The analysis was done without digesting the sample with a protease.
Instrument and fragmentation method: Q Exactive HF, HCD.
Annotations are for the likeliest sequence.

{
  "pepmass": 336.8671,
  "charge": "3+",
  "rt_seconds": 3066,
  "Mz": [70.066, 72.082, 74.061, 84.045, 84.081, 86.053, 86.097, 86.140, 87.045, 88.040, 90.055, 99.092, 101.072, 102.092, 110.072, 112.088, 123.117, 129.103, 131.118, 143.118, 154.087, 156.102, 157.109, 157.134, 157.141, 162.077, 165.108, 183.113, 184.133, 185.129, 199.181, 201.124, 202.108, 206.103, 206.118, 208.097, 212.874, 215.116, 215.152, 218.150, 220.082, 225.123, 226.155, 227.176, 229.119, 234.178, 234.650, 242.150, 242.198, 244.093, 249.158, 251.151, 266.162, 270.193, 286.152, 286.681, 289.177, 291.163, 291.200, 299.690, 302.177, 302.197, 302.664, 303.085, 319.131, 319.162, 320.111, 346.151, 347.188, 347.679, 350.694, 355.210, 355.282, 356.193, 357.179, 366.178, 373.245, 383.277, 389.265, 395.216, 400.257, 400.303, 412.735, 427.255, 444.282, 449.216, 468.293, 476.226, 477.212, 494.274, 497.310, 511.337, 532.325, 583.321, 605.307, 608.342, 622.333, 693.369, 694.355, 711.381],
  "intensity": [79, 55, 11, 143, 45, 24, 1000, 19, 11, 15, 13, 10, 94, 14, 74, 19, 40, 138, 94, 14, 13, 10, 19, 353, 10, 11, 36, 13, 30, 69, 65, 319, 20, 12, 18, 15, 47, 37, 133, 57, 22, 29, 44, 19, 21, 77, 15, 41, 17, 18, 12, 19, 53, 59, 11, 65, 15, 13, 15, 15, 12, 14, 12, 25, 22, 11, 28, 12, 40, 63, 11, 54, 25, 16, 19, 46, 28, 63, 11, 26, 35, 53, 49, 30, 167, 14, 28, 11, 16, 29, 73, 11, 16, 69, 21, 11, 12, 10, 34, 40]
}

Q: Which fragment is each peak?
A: imm. Q-NH3 (84.045), imm. K-NH3 (84.081), imm. L/I (86.097), imm. D (88.040), y1 (90.055), imm. Q (101.072), imm. H (110.072), a2 (157.134), b2 (185.129), internal-LL-CO (199.181), y2-NH3 (201.124), y2 (218.150), internal-LL (227.176), internal-DL (229.119), y4 2+ (234.650), internal-LQ (242.150), internal-QD (244.093), internal-LH (251.151), internal-HK (266.162), y6-H2O 2+ (347.188), y6-NH3 2+ (347.679), y3 (355.210), y6 2+ (356.193), internal-LQD (357.179), internal-DLH (366.178), y7 2+ (412.735), y4 (468.293), internal-DLHK (494.274), y5 (583.321), y6-H2O (693.369), y6-NH3 (694.355), y6 (711.381)

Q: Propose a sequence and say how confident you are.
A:
1. ALLQDLHKA - near certain

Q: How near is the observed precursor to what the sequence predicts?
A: Error in ppm: +3.1 (calculated m/z 336.8661).

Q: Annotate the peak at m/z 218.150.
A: The peak at m/z 218.150 comes from y2, that is, the last 2 residues (KA), charge 1+.